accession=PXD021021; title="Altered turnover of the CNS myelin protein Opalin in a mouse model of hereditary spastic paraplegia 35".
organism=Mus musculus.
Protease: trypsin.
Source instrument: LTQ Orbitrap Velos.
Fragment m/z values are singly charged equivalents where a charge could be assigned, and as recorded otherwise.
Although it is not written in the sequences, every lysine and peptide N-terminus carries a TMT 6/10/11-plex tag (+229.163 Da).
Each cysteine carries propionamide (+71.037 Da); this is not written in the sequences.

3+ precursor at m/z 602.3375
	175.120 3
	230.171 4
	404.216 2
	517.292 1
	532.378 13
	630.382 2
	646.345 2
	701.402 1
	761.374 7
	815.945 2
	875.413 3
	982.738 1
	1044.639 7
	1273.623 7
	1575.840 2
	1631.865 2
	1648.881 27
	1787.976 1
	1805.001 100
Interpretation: CLEDNLGIDKR
Assignment confidence: confident, 99%
Other candidates: none close
Formula: C71[13C]8H135N19[15N]2O24S | Matched intensity: 82% | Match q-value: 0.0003 | Precursor neutral mass: 1803.991 Da | Residues whose order the peaks leave open: L2-E3, L6-D9
Assigned peaks:
y(1)	175.120
cleaved tag	230.171
b(1)	404.216
y(2)	532.378
y(3)-NH3	630.382
b(3)	646.345
y(10)^2+	701.402
b(4)	761.374
b(10)^2+	815.945
b(5)	875.413
y(7)	1044.639
b(9)	1273.623
precursor	1805.001